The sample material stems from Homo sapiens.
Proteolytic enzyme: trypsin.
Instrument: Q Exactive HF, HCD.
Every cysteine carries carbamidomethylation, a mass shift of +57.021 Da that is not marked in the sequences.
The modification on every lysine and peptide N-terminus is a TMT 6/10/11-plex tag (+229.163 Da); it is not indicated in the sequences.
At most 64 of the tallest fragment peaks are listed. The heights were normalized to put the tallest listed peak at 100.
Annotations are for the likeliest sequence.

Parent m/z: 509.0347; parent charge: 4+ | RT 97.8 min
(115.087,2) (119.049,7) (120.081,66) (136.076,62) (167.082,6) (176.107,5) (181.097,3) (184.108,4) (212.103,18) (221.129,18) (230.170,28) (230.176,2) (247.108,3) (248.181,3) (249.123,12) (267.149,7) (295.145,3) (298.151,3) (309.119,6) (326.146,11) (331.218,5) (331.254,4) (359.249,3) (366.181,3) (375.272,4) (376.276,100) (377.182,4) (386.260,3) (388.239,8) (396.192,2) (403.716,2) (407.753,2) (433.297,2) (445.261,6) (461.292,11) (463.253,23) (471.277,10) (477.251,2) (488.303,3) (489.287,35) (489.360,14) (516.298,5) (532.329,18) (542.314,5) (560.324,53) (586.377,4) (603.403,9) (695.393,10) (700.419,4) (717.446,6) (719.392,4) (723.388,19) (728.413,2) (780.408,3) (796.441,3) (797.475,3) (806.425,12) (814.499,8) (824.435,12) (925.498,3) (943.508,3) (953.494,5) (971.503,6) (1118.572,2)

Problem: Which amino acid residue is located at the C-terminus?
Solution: K, that is, lysine.

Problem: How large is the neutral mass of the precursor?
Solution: From (m/z − 1.00728) × 4 we get 2032.110 Da.

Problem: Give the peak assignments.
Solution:
- y1 +K, 376.276
- y2 +I, 489.360
- y3 +N, 603.403
- y4 +N, 717.446
- y5 +P, 814.499
- y5 2+, 407.753
- b1 +T, 331.218
- b2 +G, 388.239
- b3 +T, 489.287
- b4 +A, 560.324
- b5 +Y, 723.388
- b6 +T, 824.435
- b7 +F, 971.503
- b8 +F, 1118.572
- y1-NH3, 359.249
- y3-NH3, 586.377
- y4-NH3, 700.419
- y5-NH3, 797.475
- b3-H2O, 471.277
- b4-H2O, 542.314
- b6-H2O, 806.425
- b7-H2O, 953.494
- a3, 461.292
- a4, 532.329
- a5, 695.393
- a6, 796.441
- a7, 943.508
- internal PN-CO, 184.108
- internal PN, 212.103
- internal TF-CO, 221.129
- internal TF, 249.123
- internal FF-CO, 267.149
- internal FF, 295.145
- internal PNN, 326.146
- internal TFF, 396.192
- imm F, 120.081
- imm Y, 136.076
- tag ion, 230.170

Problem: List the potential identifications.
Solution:
1) TGTAYTFFTPNNIK, firm

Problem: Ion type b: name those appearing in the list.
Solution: b1, b2, b3, b4, b5, b6, b7 and b8.

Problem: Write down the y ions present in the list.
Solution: y1, y2, y3, y4 and y5.

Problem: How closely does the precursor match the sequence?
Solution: A theoretical m/z of 509.0332 puts the error at +3.0 ppm.